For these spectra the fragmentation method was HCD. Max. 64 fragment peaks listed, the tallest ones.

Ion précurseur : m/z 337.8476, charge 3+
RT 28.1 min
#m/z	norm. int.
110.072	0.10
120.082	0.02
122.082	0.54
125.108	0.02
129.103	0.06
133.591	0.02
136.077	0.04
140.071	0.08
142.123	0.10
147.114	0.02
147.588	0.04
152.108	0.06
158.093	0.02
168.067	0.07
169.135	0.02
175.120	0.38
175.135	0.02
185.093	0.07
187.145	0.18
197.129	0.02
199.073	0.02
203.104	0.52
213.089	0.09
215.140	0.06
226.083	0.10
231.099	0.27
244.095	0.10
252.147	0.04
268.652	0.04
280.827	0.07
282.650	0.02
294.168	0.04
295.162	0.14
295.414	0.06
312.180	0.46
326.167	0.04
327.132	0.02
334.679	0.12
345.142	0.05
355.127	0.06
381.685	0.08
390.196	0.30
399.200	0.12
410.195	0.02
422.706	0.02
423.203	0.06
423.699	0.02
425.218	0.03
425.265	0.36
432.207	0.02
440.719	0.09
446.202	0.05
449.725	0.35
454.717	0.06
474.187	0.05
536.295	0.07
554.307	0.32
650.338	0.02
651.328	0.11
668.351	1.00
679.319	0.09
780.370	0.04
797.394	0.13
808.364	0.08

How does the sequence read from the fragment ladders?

A neutral mass of 1010.521 Da follows from the precursor at m/z 337.8476 with charge 3+.

y ions read from the C-terminal end; the starting point is water plus a proton (19.018):
y1 175.120: +156.102 = R
y2 312.180: +137.060 = H
y3 425.265: +113.085 = L/I
y4 554.307: +129.042 = E
y5 668.351: +114.044 = N
y6 797.394: +129.043 = E
Remaining mass between the last y ion and MH+: 214.13 = possibly L/I + T

Partial sequence: {214.13}ENELHR. Mass does not tell L from I, so L stands for either.

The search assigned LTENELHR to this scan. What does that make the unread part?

Gap 214.13 -> LT (214.132)
Whole peptide: calculated 1010.515 Da, measured 1010.521.

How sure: 0.99
Peaks accounted for:
110.072	Imm-H
158.093	y1-NH3+
175.120	y1+
187.145	a2+
197.129	b2-H2O+
203.104	internal-TE-CO
213.089	internal-TE-H2O
215.140	b2+
226.083	internal-EN-H2O
231.099	internal-TE
244.095	internal-EN
268.652	y4-H2O++
294.168	y2-H2O+
312.180	y2+
327.132	internal-TEN-H2O
334.679	y5++
345.142	internal-TEN
390.196	y6-H2O++
399.200	y6++
425.265	y3+
440.719	y7-H2O++
449.725	y7++
474.187	internal-TENE
536.295	y4-H2O+
554.307	y4+
650.338	y5-H2O+
651.328	y5-NH3+
668.351	y5+
780.370	y6-NH3+
797.394	y6+